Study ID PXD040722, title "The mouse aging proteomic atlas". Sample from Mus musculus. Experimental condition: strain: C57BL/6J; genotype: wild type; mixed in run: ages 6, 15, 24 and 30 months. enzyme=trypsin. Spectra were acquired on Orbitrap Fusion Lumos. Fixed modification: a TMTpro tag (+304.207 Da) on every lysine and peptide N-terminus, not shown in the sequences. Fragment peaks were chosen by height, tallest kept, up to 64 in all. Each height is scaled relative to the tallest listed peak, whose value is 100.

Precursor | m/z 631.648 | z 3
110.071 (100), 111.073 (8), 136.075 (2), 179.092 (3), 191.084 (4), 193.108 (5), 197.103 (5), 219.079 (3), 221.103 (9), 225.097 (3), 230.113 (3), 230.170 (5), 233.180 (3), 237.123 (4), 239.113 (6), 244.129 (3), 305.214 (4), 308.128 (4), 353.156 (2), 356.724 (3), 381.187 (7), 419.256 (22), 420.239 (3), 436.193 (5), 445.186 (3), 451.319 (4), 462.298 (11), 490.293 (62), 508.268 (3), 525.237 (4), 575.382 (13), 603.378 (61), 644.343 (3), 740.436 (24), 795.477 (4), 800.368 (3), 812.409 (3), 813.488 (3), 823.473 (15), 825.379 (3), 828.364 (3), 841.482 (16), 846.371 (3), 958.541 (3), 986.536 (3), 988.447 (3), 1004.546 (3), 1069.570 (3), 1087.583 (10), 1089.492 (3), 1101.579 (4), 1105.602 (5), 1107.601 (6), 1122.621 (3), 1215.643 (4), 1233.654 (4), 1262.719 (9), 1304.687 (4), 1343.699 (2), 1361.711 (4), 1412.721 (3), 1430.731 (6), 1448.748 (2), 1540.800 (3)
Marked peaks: 308.128 is y3 +M(+15.99)AA; 445.186 is y4 +H; 419.256 is b1 +N; 490.293 is b2 +A; 603.378 is b3 +I; 740.436 is b4 +H; 841.482 is b5 +T; 1004.546 is b6 +Y; 1105.602 is b7 +T; 1233.654 is b8 +Q; 1304.687 is b9 +A; 1361.711 is b10 +G; 1448.748 is b11 +S; 244.129 is y3-CH4SO; 381.187 is y4-CH4SO; 525.237 is y6-CH4SO; 825.379 is y9-CH4SO; 436.193 is y9-H2O²⁺; 988.447 is y10-CH4SO; 1089.492 is y11-CH4SO; 823.473 is b5-H2O; 986.536 is b6-H2O; 1087.583 is b7-H2O; 1215.643 is b8-H2O; 1343.699 is b10-H2O; 1430.731 is b11-H2O; 462.298 is a2; 575.382 is a3; 813.488 is a5; 191.084 is M(+15.99)A-CO internal; 197.103 is SH-CO internal; 219.079 is M(+15.99)A internal; 221.103 is HT-H2O internal; 225.097 is SH internal; 230.113 is TQ internal; 239.113 is HT internal; 353.156 is AGSH internal; 110.071 is imm. H; 136.075 is imm. Y; 305.214 is cleaved tag; 111.073 is imm. H iso1
First choice: NAIHTYTQAGSHM(+15.99)AA
Estimated confidence: high, 95%
Next best: -
Modifications: oxidation on M13; Chemical formula: C74[13C]7H126N22[15N]2O26S; Bond coverage: 12 of 14; Organism: Mus musculus; Stretches of unproven order: M13-A15